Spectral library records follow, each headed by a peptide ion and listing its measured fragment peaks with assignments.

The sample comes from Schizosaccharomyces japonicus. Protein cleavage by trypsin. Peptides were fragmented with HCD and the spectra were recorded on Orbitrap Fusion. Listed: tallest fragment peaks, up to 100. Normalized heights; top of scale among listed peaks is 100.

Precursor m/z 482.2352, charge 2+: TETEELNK
```text
101.070; 4
102.239; 3
116.070; 6
121.807; 4
140.070; 6
147.113; 7 y1
165.814; 5
167.005; 5
168.556; 5
173.478; 28
191.720; 5
203.103; 41 a2
231.098; 28 b2
261.156; 13 y2
360.138; 12 internal-ETE
463.739; 10
472.749; 37
473.241; 18
473.730; 13
503.285; 15 y4
534.290; 19
632.328; 18 y5
646.324; 8
663.329; 8
664.330; 12
733.372; 100 y6
736.362; 6
862.403; 12
```
Match probability: 99%

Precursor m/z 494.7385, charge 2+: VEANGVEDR
```text
102.722; 2
107.233; 2
129.102; 4
147.112; 5
151.212; 4
173.481; 17
175.119; 8 y1
175.356; 4
186.432; 4
201.124; 35 a2
229.119; 33 b2
234.145; 6
235.107; 10
260.197; 18
290.145; 6 y2
408.188; 6
419.190; 13 y3
459.212; 7
486.290; 6
518.252; 7 y4
575.279; 37 y5
672.299; 5 y6-NH3
689.319; 27 y6
690.314; 30
743.336; 11 y7-NH3
760.359; 84 y7
761.350; 100
871.380; 5 y8-H2O
872.371; 7 y8-NH3
889.400; 19 y8
890.395; 20 y8 13C
```
Match probability: 99%

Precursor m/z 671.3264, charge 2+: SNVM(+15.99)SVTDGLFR
```text
101.717; 5
101.881; 5
113.191; 6
119.477; 8
142.310; 7
159.092; 22
172.528; 9
173.128; 11
173.460; 16
173.478; 100
183.112; 11
189.309; 8
202.083; 27 b2
216.098; 18
224.122; 10
234.378; 9
237.483; 10
239.437; 9
301.151; 13 b3
306.372; 11
319.841; 10
322.190; 11 y2
387.095; 11
492.291; 30 y4
574.271; 11
639.320; 12
661.920; 16
695.347; 13
708.369; 71 y6
807.426; 19
894.468; 96 y8
956.474; 12 b10-CH4SO
977.498; 25
1005.785; 12
1041.504; 45 y9
1103.683; 12
```
Match probability: 99%

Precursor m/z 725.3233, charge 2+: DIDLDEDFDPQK
```text
100.246; 6
105.660; 5
115.812; 6
131.962; 7
147.463; 6
173.468; 45
174.491; 6
186.818; 6
193.047; 6
201.123; 94 a2
226.118; 8 internal-PQ
229.118; 34 b2
250.166; 7
259.932; 7
344.145; 63 b3
358.210; 9
370.133; 8
372.224; 65 y3
405.208; 9
457.228; 9 b4
579.269; 8
612.246; 9
634.317; 22 y5
719.685; 16
735.823; 19
749.351; 28 y6
878.389; 55 y7
993.417; 100 y8
1106.503; 33 y9
1221.524; 78 y10
```
Match probability: 99%